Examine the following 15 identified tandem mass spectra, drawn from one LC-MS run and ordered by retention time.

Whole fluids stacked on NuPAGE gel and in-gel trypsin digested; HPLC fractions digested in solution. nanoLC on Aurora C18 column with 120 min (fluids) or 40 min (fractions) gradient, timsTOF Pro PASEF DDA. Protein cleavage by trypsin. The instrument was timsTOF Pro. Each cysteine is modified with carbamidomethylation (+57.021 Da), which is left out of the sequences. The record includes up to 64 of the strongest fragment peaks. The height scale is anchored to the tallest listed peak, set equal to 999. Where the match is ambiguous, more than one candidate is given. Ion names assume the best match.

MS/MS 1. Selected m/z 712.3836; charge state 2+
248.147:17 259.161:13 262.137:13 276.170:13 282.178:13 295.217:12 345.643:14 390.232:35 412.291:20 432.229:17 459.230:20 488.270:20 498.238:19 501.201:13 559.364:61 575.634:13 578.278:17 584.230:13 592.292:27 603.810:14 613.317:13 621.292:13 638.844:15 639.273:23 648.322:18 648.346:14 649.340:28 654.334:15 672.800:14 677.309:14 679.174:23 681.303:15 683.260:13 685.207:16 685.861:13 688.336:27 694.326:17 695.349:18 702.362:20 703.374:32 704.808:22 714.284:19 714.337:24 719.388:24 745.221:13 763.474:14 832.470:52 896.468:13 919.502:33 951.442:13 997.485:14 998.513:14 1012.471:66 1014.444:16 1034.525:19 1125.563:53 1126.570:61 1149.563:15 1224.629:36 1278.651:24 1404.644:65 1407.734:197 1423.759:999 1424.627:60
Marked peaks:
mz,ion
390.232,y3+
592.292,y5+
1012.471,y8+
1125.563,y9+
1224.629,y10+
648.346,y11++
412.291,b4+
559.364,b5+
719.388,b6+
832.470,b7+
919.502,b8+
1034.525,b9+
1149.563,b10+
498.238,y8-NH3++
603.810,y10-H2O++
1278.651,y11-NH3+
282.178,b3-NH3+
702.362,b6-NH3+
703.374,parent-H2O++
1423.759,parent+
1126.570,y9+ isotope
Best match: KAVLFCLSDDKK (0.99)

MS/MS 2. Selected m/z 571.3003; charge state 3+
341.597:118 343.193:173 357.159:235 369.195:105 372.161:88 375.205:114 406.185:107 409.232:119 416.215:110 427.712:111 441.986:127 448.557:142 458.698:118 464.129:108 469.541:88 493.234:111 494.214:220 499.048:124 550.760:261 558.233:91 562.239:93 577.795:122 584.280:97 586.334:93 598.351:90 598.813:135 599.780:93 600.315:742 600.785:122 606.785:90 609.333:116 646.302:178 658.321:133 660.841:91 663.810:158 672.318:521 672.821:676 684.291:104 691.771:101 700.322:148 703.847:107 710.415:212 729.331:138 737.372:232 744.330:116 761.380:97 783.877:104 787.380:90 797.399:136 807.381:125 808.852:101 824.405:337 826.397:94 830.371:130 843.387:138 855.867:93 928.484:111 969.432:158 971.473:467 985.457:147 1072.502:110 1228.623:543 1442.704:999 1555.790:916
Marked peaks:
mz,ion
375.205,y3+
600.315,y5+
737.372,y6+
369.195,y6++
824.405,y7+
971.473,y8+
550.760,y9++
1228.623,y10+
672.318,y11++
1442.704,y12+
1555.790,y13+
807.381,y7-NH3+
663.810,y11-NH3++
357.159,PQM internal
494.214,HPQM internal
672.821,y11++ isotope
Best match: GVIVDKEFSHPQMPK (0.99)

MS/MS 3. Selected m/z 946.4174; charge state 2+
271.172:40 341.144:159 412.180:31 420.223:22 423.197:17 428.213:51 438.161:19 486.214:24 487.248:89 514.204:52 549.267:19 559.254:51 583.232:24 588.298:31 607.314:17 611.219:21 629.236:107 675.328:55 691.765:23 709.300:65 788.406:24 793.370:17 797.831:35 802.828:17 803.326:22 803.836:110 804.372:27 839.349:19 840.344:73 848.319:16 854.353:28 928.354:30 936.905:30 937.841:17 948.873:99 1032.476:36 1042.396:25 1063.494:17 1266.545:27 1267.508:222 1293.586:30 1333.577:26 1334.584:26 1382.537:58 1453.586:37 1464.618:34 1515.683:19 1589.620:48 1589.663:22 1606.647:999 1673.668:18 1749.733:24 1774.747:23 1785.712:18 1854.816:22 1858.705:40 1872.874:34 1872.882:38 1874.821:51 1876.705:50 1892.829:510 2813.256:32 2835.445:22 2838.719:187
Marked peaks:
mz,ion
487.248,y4+
588.298,y5+
675.328,y6+
788.406,y7+
1032.476,y9+
1333.577,y12+
1464.618,y13+
1749.733,y16+
428.213,b5+
559.254,b6+
1334.584,y12+ isotope
Best match: AAGVEMGDEEDLSTPNEK (0.90)

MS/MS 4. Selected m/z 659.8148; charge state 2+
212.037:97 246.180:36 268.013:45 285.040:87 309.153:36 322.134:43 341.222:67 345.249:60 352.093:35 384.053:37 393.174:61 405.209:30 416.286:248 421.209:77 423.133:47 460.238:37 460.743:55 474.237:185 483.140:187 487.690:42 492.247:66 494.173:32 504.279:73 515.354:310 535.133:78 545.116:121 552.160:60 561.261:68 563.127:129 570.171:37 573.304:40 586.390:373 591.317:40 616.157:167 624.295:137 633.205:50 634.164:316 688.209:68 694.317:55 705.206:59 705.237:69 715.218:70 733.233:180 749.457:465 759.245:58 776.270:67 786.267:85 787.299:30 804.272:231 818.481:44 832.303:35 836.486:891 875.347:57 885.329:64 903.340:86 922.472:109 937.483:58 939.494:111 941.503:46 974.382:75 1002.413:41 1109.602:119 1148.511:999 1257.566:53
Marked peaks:
mz,ion
246.180,y2+
345.249,y3+
416.286,y4+
515.354,y5+
586.390,y6+
749.457,y7+
804.272,b7+
903.340,b8+
974.382,b9+
786.267,b7-H2O+
885.329,b8-H2O+
405.209,YAVA internal
Best match: DGSM(ox)YYAVAVVK (0.90)

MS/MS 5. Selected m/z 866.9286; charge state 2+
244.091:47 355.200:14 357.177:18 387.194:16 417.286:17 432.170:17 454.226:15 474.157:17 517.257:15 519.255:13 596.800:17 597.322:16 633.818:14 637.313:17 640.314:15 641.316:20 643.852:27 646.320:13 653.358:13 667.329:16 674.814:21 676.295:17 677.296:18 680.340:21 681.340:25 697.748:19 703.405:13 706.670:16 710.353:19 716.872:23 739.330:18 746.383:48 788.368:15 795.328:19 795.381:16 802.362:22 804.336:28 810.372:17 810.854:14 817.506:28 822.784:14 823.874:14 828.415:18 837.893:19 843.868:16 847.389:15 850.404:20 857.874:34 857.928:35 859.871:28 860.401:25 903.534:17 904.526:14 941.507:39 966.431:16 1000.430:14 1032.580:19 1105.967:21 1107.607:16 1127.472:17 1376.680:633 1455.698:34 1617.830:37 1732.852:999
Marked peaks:
mz,ion
703.405,y6+
903.534,y8+
1032.580,y9+
596.800,y10++
640.314,y11++
1376.680,y12+
1617.830,y14+
244.091,b2+
357.177,b3+
454.226,b4+
680.340,y12-NH3++
857.928,parent-H2O++
1732.852,parent+
Best match: DQLPSCESLKDTIAR (0.99)

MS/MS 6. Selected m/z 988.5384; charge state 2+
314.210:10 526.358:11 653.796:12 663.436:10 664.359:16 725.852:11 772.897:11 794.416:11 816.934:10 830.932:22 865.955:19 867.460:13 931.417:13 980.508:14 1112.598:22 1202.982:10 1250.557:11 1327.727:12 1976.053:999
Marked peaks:
mz,ion
725.852,y14++
314.210,b3+
526.358,b5+
1112.598,b10+
664.359,b13++
865.955,b17++
1976.053,parent+
Best match: TVLIVYAHQSAGSFNAAVK (0.90)

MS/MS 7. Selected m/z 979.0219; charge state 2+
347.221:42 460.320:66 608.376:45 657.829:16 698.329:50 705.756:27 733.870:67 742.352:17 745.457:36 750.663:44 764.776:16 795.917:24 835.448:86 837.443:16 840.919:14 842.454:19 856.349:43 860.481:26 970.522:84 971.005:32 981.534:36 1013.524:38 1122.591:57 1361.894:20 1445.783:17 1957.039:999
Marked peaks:
mz,ion
460.320,y4+
745.457,y7+
860.481,y8+
1445.783,y13+
835.448,b8+
842.454,y8-H2O+
840.919,b16-NH3++
970.522,parent-NH3++
Best match: VVQQGSHVYVDDGLISLK (0.90)

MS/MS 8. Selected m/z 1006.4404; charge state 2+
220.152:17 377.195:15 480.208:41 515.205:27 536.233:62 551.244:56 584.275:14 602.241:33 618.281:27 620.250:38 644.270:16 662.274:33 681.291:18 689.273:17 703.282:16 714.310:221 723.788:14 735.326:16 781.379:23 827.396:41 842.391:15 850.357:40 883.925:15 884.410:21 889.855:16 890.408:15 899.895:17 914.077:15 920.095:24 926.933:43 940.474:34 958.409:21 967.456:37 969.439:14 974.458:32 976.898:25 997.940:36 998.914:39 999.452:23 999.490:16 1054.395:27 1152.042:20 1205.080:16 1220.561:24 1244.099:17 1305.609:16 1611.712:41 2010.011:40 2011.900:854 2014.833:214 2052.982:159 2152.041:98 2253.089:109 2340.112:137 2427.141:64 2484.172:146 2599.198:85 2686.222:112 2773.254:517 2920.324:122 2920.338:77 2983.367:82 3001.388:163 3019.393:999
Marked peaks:
mz,ion
480.208,y4+
551.244,y5+
714.310,y6+
827.396,y7+
940.474,y8+
1305.609,y11+
620.250,b7+
890.408,y17-H2O++
515.205,b6-H2O+
602.241,b7-H2O+
689.273,b8-H2O+
1054.395,b11-H2O+
997.940,parent-NH3++
Best match: VDSGSSSSSDYLIYADSMK (0.90)
Probable co-eluting peptide: VFSSDGSSTVTVQLAADTHHFDVNQDNK/3 at m/z 1007.14, with b5+ 536.233, y5+ 618.281, y14+ 1611.712, y19+ 2152.041, y20+ 2253.089, y21+ 2340.112, y22+ 2427.141, y23+ 2484.172, y24+ 2599.198, y25+ 2686.222, y26+ 2773.254, y27+ 2920.324

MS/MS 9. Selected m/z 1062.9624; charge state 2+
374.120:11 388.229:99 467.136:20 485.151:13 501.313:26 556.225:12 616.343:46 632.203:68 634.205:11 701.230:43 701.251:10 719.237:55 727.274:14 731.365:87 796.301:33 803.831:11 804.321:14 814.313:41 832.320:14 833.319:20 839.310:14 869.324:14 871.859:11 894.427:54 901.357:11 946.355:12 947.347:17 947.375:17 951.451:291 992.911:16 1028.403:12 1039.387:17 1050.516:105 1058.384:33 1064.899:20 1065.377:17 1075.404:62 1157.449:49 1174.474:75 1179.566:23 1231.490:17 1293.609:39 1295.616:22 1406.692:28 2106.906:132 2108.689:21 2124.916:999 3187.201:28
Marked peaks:
mz,ion
388.229,y4+
501.313,y5+
616.343,y6+
731.365,y7+
894.427,y8+
951.451,y9+
1050.516,y10+
1179.566,y11+
1293.609,y12+
1406.692,y13+
374.120,b3+
632.203,b5+
719.237,b6+
832.320,b7+
946.355,b8+
1075.404,b9+
1174.474,b10+
1231.490,b11+
485.151,b4-H2O+
701.230,b6-H2O+
814.313,b7-H2O+
1058.384,b9-NH3+
1157.449,b10-NH3+
804.321,a7+
2124.916,parent+
Best match: EDEEESLNEVGYDDIGGVR (0.99)

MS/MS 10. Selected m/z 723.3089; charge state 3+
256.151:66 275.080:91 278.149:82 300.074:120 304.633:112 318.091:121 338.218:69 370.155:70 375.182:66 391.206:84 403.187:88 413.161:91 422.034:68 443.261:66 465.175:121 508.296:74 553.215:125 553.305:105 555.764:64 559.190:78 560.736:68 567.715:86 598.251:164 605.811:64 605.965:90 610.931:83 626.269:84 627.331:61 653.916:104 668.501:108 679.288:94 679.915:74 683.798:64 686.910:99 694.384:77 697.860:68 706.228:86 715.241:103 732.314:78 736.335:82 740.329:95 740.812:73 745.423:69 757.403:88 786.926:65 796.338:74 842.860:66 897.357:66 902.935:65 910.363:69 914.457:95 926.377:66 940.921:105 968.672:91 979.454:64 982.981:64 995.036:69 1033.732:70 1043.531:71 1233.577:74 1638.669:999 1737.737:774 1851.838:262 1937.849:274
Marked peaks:
mz,ion
278.149,y2+
910.363,y7+
1638.669,y13+
1737.737,y14+
1937.849,y16+
318.091,b3+
413.161,b4-H2O+
Best match: DDSIVCNIGHFDCEIDMK (0.90)

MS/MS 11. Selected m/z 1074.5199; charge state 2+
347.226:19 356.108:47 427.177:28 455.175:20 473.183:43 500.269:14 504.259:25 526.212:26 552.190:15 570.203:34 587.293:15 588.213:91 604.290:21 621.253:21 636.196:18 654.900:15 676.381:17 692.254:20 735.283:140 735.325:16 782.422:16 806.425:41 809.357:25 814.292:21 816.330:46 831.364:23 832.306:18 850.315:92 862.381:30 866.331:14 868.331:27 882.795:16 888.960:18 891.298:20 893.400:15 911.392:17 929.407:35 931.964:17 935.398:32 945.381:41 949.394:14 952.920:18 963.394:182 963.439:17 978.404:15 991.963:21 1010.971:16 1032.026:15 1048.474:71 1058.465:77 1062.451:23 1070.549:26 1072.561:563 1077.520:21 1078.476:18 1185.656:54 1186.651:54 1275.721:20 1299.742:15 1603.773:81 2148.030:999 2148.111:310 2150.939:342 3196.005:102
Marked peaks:
mz,ion
347.226,y3+
676.381,y6+
1072.561,y10+
1185.656,y11+
473.183,b4+
588.213,b5+
735.283,b6+
850.315,b7+
963.394,b8+
356.108,b3-H2O+
455.175,b4-H2O+
570.203,b5-H2O+
832.306,b7-H2O+
945.381,b8-H2O+
1058.465,b9-H2O+
935.398,a8+
2148.030,parent+
1186.651,y11+ isotope
Best match: EEDVDFDIIPNANDTITVK (0.90)

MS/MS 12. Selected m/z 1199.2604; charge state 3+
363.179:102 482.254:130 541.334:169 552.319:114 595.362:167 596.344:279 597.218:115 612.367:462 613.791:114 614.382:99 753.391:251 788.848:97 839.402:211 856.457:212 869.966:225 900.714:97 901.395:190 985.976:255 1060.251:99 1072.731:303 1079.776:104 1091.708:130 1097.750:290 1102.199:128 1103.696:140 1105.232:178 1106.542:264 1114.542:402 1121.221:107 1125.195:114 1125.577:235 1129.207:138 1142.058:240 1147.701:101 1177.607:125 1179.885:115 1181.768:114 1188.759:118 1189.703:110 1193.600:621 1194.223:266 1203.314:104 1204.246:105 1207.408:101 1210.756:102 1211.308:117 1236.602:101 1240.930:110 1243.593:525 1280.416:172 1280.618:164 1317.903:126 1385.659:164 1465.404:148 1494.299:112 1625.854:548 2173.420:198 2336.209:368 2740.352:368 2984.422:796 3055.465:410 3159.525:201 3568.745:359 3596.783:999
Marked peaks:
mz,ion
552.319,y4+
753.391,y6+
1114.542,y9+
1243.593,y10+
985.976,y17++
1106.542,y19++
1142.058,y20++
2740.352,y25+
2984.422,y27+
3055.465,y28+
541.334,b5+
612.367,b6+
856.457,b8+
1125.577,b11+
1625.854,b16+
613.791,y10-NH3++
2336.209,b23-NH3+
1193.600,parent-NH3+++
Best match: NSLLLAPM(ox)PTASTAQILGNNESIEPYTSNIYTR (0.90)

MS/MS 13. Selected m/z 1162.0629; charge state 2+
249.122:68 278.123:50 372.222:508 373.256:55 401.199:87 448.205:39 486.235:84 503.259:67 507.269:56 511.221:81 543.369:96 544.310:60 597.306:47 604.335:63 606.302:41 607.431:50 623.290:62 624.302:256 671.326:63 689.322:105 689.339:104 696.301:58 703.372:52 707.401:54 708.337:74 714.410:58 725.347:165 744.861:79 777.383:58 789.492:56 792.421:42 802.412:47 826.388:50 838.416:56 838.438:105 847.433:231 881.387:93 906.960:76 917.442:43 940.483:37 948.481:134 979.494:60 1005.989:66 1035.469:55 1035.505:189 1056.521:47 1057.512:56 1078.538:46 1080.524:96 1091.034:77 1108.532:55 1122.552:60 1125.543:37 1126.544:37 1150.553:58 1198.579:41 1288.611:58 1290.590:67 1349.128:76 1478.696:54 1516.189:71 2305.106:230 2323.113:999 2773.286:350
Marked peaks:
mz,ion
372.222,y3+
503.259,y4+
703.372,y6+
847.433,y8+
948.481,y9+
1035.505,y10+
1198.579,y11+
906.960,y17++
511.221,b4+
624.302,b5+
725.347,b6+
838.438,b7+
1125.543,b10+
1288.611,b11+
486.235,y4-NH3+
606.302,b5-H2O+
249.122,a2+
2323.113,parent+
401.199,LTDA internal
1126.544,b10+ isotope
Best match: EFSFITLTDAYSTGSSLMPQK (0.99)

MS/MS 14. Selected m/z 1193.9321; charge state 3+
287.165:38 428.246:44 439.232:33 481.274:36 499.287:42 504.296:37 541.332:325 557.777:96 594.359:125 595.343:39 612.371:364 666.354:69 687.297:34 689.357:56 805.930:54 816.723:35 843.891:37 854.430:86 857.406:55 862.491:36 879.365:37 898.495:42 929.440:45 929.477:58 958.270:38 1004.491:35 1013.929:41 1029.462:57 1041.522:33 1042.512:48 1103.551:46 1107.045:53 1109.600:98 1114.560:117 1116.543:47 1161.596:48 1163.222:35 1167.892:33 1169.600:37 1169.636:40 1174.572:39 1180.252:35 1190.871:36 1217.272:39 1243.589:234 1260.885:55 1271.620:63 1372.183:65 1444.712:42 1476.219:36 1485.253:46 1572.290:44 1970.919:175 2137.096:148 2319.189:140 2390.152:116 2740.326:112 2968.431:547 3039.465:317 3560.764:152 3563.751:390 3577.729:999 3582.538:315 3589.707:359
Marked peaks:
mz,ion
439.232,y3+
666.354,y5+
854.430,y7+
1114.560,y9+
557.777,y9++
1243.589,y10+
843.891,y14++
929.440,y16++
1970.919,y17+
1042.512,y18++
1271.620,y23++
2740.326,y25+
2968.431,y27+
3039.465,y28+
428.246,b4+
541.332,b5+
612.371,b6+
1109.600,b11+
2137.096,b21+
1476.219,y27-NH3++
594.359,b6-H2O+
595.343,b6-NH3+
2319.189,b23-H2O+
Best match: NSLLLAPMPTASTAQILGNNESIEPYTSNIYTR (0.99)

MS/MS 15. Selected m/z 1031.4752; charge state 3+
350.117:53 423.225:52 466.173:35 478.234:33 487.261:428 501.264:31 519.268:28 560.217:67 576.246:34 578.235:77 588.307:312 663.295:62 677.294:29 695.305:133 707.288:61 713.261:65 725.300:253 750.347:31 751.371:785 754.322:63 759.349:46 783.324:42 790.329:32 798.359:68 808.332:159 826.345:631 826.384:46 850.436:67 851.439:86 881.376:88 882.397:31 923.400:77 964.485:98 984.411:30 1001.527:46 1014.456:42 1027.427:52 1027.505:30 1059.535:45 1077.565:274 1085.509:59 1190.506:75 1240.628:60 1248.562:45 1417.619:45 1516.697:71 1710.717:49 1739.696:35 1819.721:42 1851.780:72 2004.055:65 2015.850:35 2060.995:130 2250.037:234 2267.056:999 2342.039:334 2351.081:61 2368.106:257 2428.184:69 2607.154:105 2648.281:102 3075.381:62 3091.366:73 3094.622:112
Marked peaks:
mz,ion
487.261,y4+
588.307,y5+
751.371,y6+
850.436,y7+
964.485,y8+
1077.565,y9+
1240.628,y10+
1085.509,y18++
2267.056,y19+
2368.106,y20+
350.117,b3+
578.235,b5+
725.300,b6+
826.345,b7+
923.400,b8+
1248.562,b11+
1739.696,b15+
2015.850,b17+
2342.039,b20+
2250.037,y19-NH3+
2351.081,y20-NH3+
560.217,b5-H2O+
707.288,b6-H2O+
808.332,b7-H2O+
423.225,PPEV internal
Best match: SMMLDFTPPEVSEDCLYLNVYTPSQR (0.99)